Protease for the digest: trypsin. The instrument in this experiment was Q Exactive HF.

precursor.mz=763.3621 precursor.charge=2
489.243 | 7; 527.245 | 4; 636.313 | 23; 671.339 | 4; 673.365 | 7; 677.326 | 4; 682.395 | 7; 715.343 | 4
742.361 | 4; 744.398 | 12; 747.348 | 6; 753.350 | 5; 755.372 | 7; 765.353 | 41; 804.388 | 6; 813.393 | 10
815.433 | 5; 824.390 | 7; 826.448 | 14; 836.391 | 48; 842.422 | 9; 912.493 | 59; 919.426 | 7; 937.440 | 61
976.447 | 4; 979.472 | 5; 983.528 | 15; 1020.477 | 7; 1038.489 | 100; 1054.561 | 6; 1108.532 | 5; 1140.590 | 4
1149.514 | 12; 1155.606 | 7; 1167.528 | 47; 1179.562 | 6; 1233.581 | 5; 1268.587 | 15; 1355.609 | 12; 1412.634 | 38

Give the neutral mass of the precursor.
Computed: 1524.710 Da. Method: (m/z − 1.00728) × 2.

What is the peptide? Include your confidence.
#1 IGSTETTAEFANER: 99%

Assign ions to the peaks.
y4 at 489.243 | y5 at 636.313 | y6-H2O at 747.348 | y6 at 765.353 | y7 at 836.391 | y8-H2O at 919.426 | y8 at 937.440 | y9-H2O at 1020.477 | y9 at 1038.489 | y10-H2O at 1149.514 | y10 at 1167.528 | y11 at 1268.587 | y12 at 1355.609 | y13 at 1412.634

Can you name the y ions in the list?
y4, y5, y6, y7, y8, y9, y10, y11, y12 and y13.